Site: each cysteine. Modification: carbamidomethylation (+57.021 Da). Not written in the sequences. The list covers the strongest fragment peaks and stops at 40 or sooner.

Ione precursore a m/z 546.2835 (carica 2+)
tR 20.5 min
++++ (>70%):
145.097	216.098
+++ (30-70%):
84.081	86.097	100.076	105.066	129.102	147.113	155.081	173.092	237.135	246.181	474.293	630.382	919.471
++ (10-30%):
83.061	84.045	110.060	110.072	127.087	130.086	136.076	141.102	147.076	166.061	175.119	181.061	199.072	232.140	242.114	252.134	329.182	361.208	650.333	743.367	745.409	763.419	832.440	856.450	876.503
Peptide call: ATSSDGVLDVK, confident
Molecular formula: C45H78N12O19
Calculated mass: 1090.5506 Da
Precursor mass error: +1.7 ppm
Precursor neutral mass: 1090.552 Da
Peaks accounted for: {"y1": 147.113, "y2": 246.181, "y3": 361.208, "y4": 474.293, "y6": 630.382, "y7": 745.409, "y8": 832.440, "y9": 919.471, "b2": 173.092, "y1-H2O": 129.102, "y1-NH3": 130.086, "b2-H2O": 155.081, "b3-H2O": 242.114, "a2": 145.097, "imm(K-NH3)": 84.081, "imm(L/I)": 86.097}

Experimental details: Peptides were generated by digestion with trypsin. The instrument in this experiment was Q Exactive HF; ions were fragmented by HCD.